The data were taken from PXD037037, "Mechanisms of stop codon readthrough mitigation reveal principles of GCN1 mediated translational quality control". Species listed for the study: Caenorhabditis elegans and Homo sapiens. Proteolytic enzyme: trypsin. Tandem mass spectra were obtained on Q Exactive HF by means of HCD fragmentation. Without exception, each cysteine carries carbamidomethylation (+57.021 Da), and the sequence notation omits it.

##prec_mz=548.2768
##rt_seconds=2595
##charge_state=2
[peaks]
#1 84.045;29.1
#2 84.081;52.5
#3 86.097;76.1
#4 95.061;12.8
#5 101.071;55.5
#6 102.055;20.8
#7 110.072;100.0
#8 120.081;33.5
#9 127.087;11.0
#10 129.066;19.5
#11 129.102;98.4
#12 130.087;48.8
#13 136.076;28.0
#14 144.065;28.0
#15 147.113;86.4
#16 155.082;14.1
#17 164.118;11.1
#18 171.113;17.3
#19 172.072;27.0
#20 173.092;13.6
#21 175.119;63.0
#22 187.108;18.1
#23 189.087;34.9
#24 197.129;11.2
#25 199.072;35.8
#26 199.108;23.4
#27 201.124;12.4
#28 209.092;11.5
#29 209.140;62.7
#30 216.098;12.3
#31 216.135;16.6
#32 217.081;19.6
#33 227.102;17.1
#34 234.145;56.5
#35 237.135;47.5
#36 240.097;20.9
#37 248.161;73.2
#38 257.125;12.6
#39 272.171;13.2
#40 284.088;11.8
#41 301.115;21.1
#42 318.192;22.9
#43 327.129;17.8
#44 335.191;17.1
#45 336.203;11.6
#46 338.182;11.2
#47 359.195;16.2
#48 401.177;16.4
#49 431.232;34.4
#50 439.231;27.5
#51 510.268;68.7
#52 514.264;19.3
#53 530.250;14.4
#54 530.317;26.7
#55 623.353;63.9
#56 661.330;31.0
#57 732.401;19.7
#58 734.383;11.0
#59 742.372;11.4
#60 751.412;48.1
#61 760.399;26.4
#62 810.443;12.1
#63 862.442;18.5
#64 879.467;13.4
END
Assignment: DTQQLATYR
Match probability: 99%
Modifications: none | Elemental formula: C46H74N14O17 | Theoretical neutral mass: 1094.5356 Da | Bonds covered: 7 of 8 | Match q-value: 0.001 | From protein: AbLIM_anchor domain-containing protein (C30F12.5, H2KZ48) | Organism: Caenorhabditis elegans
Annotation: imm Q-NH3 at 84.045, imm L/I at 86.097, imm Q at 101.071, imm Y at 136.076, y1 at 175.119, a2 at 189.087, b2-H2O at 199.072, b2 at 217.081, b3-H2O at 327.129, y2 at 338.182, y7-H2O 2+ at 431.232, y3 at 439.231, y4 at 510.268, y5 at 623.353, y6-NH3 at 734.383, y6 at 751.412, y7-NH3 at 862.442, y7 at 879.467
Probably mixed in: REDIFVTSK/2 at m/z 547.80, with y1 at 147.113, y2 at 234.145, y3 at 335.191, b3 at 401.177, b4 at 514.264, b5 at 661.330, b6 at 760.399